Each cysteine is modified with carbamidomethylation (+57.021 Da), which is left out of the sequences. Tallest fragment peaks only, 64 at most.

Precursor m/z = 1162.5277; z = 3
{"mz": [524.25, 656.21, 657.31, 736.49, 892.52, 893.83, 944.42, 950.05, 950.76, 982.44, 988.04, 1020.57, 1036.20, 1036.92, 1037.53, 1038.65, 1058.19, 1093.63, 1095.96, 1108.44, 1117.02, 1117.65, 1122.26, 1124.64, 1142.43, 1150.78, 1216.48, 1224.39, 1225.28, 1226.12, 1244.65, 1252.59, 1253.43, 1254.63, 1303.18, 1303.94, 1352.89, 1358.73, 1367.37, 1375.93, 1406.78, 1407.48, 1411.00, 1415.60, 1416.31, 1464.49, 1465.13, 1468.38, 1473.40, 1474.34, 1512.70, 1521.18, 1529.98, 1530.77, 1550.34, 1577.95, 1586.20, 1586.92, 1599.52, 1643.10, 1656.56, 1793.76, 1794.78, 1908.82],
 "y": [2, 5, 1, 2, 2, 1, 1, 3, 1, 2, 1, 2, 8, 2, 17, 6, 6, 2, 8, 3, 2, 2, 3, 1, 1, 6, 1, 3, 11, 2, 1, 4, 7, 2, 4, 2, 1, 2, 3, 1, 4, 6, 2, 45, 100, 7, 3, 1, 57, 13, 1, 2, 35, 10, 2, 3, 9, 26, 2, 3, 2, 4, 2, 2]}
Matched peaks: 1037.53 [y9], 950.05 [y16^2], 1036.20 [y18^2 +GD], 1122.26 [y20^2 +GD], 1150.78 [y21^2 +G], 1252.59 [y23^2 +GF], 1303.18 [y24^2 +T], 1473.40 [y27^2 +DPQ], 1529.98 [y28^2 +L], 1586.20 [y29^2 +L], 1095.96 [y30^3 +I], 656.21 [b6], 1117.02 [b21^2], 1225.28 [b23^2 +TD], 1411.00 [b27^2], 1415.60 [b14 or y26^2], 657.31 [b6 iso1], 1038.65 [y9 iso1]
Call: NSILLDPQTGFGGDGDDRDCVTDGPFANYVNR, almost certain
Molecular formula: C147H221N43O54S | Precursor mass error: +0.7 ppm | Share of listed intensity explained: 48% | Cleavages seen: 14 of 31 | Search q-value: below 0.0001

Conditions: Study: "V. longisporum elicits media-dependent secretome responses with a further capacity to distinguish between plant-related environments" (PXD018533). The sample analysed here came from Verticillium longisporum. Supernatant proteins precipitated with TCA/acetone, separated by 12% SDS-PAGE, lanes cut into ten slices, in-gel trypsin digestion; C18 PepMap nano-LC with LTQ Velos Pro MS/MS; Proteome Discoverer Sequest/Mascot search, spectral counting. Recorded for this sample: strain: Vl43; material: culture supernatant (exoproteome); medium: simulated xylem medium; time: 4 days in test medium after 4 days pre-culture. Digestion was done with trypsin. MS/MS on LTQ Orbitrap Velos, fragmentation by CID. The fragment scans are low resolution (about ±0.5 m/z).